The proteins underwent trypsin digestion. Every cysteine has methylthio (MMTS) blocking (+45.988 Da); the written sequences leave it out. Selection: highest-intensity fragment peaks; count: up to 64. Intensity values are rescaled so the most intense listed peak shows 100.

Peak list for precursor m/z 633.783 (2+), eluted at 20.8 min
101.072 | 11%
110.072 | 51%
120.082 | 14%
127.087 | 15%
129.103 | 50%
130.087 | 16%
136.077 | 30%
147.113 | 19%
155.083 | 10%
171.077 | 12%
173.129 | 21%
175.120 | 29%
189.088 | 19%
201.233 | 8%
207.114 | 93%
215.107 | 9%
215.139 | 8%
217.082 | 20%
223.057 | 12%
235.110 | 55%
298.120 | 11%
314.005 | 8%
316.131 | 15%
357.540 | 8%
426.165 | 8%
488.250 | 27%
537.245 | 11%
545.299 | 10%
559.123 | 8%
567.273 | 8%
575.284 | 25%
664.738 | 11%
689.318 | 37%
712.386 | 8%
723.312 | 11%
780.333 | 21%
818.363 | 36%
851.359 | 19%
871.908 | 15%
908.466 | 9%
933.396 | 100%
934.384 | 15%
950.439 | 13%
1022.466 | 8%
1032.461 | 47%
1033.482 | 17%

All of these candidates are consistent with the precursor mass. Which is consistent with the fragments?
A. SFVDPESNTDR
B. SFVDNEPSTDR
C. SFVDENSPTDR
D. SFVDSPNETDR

Best fit: C

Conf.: high, 99%
Identified fragments:
y8	933.396
a2	207.114
b2	235.110
y9	1032.461
y6	689.318
y7	818.363
y1	175.120
y4	488.250
y5	575.284
internal-TD	217.082
internal-TD-CO	189.088
immonium F	120.082